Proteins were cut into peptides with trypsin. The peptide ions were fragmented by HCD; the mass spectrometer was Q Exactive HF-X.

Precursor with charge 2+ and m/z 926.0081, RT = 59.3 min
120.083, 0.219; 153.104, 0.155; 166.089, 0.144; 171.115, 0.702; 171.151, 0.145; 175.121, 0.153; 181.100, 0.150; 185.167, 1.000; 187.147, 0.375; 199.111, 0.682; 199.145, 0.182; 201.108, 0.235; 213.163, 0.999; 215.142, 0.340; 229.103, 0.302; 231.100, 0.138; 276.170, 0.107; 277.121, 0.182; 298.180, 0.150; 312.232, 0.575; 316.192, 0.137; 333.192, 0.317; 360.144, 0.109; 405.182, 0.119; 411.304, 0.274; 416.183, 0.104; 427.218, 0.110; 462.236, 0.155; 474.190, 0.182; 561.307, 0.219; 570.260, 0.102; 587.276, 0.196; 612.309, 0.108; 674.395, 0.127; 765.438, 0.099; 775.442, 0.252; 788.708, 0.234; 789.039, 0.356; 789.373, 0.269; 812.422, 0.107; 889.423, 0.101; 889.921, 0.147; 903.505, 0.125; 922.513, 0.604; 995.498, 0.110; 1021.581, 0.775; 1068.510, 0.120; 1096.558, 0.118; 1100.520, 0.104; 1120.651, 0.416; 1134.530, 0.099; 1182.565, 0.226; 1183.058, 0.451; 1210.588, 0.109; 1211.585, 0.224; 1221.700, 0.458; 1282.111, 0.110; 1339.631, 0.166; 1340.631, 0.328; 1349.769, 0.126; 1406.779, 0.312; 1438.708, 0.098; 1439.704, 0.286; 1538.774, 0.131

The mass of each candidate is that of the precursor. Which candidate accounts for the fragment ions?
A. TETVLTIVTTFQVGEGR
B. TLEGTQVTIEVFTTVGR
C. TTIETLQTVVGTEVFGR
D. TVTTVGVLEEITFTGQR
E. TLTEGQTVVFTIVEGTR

E. Series b and y, matched ions: 2 for A, 5 for B, 3 for C, 1 for D and 15 for E.

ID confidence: 0.99
Peaks accounted for:
175.121,y1 +R
276.170,y2 +T
333.192,y3 +G
462.236,y4 +E
561.307,y5 +V
674.395,y6 +I
775.442,y7 +T
922.513,y8 +F
1021.581,y9 +V
1120.651,y10 +V
1221.700,y11 +T
1349.769,y12 +Q
1406.779,y13 +G
215.142,b2 +TL
316.192,b3 +T
298.180,b3-H2O
612.309,b6-H2O
812.422,b8-H2O
187.147,a2
416.183,TEGQ internal
120.083,imm F
Probable co-eluting peptide: VLVVVEDTNDFATLSAR (2+), giving b2 213.163, b3 312.232, b4 411.304, y7 765.438, y11 1210.588, y12 1339.631, y13 1438.708